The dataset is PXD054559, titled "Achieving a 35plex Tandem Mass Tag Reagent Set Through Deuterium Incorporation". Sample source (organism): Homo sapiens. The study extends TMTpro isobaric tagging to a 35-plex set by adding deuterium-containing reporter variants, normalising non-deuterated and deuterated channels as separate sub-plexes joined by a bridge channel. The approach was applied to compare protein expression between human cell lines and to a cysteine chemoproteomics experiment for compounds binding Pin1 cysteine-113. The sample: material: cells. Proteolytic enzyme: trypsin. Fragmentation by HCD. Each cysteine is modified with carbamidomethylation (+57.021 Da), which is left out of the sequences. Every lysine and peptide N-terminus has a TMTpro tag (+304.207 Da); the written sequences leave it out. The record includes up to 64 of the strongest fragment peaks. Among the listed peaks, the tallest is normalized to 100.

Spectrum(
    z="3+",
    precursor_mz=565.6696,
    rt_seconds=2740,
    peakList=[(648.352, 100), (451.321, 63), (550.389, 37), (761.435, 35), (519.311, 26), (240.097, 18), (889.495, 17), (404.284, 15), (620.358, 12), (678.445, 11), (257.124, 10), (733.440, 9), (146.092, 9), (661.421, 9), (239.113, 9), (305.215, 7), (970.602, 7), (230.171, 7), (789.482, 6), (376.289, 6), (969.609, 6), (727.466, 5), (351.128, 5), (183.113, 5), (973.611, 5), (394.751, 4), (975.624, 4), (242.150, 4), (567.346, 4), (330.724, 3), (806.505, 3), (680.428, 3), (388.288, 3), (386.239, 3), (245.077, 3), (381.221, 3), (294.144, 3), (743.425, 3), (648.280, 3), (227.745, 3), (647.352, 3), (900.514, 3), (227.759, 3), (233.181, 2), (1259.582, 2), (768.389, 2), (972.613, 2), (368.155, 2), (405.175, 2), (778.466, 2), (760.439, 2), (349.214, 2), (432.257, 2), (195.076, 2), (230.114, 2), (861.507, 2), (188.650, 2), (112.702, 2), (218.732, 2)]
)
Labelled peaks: 451.321 y1; 550.389 y2; 678.445 y3; 806.505 y4; 404.284 b1; 519.311 b2; 648.352 b3; 761.435 b4; 889.495 b5; 661.421 y3-NH3; 789.482 y4-NH3; 743.425 b4-H2O; 376.289 a1; 620.358 a3; 733.440 a4; 242.150 int LQ; 245.077 int DE; 257.124 int QQ; 305.215 whole tag
Candidates:
1. VDELQQQVK, secure, 99%
PTMs: only the fixed ones
Intensity explained: 71%
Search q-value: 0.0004
From protein: Golgin subfamily A member 5 (GOLGA5, Q8TBA6)
Protein positions: 407-415
Organism: Homo sapiens
Order not shown by the fragments: none